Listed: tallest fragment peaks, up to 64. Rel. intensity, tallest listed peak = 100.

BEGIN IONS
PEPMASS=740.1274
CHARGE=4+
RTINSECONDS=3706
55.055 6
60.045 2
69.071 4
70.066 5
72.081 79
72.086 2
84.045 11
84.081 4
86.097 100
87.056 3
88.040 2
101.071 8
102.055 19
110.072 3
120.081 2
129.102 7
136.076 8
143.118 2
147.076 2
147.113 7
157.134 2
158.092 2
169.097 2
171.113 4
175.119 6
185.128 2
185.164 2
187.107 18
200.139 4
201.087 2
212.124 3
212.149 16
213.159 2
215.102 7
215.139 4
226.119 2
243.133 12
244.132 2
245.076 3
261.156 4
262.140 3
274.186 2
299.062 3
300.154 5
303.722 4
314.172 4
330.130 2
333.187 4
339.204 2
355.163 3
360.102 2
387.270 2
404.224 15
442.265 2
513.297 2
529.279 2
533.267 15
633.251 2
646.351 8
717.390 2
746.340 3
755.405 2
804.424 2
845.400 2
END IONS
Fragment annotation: 175.119 = y1 +R | 333.187 = y3 +SA | 404.224 = y4 +A | 533.267 = y5 +E | 646.351 = y6 +I | 717.390 = y7 +A | 804.424 = y8 +S | 339.204 = b4 | 746.340 = b7 +EYD | 845.400 = b8 +V | 158.092 = y1-NH3 | 143.118 = int AV-CO | 157.134 = int AI-CO | 169.097 = int PA | 171.113 = int AV | 185.128 = int AI | 185.164 = int VI-CO | 187.107 = int DV-CO | 201.087 = int EA | 213.159 = int VI | 215.102 = int DV | 215.139 = int IE-CO | 226.119 = int PAG | 243.133 = int IE | 300.154 = int EAV | 314.172 = int DVV | 355.163 = int PAGE | 633.251 = int PAGEYD | 60.045 = immonium S | 70.066 = immonium P | 72.081 = immonium V | 84.045 = immonium E-H2O | 86.097 = immonium L/I | 88.040 = immonium D | 101.071 = immonium Q | 102.055 = immonium E | 136.076 = immonium Y
Peptide matches:
1) IPAGEYDVVIEAVGRPETQESAIEASAR [0.90]
Modified residues: none; Formula: C127H205N35O46; Precursor mass error: +0.9 ppm; Share of listed intensity explained: 79%; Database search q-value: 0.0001; From protein: Threonine dehydrogenase or Mannitol dehydrogenase (Mdh) (FTRO_0013510, A0A3F3GZ18); Protein positions: 221-248; Taxon: Fructobacillus tropaeoli

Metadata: In terms of species, the sample is from Fructobacillus tropaeoli. Recorded for this sample: strain: CRL 2034; material: cell-free extract; medium: MRSf; time: 24 h growth; extract: size-exclusion chromatography selenium peak fraction, trypsin digest. The proteins had been digested by trypsin. Setup: Q Exactive HF, HCD.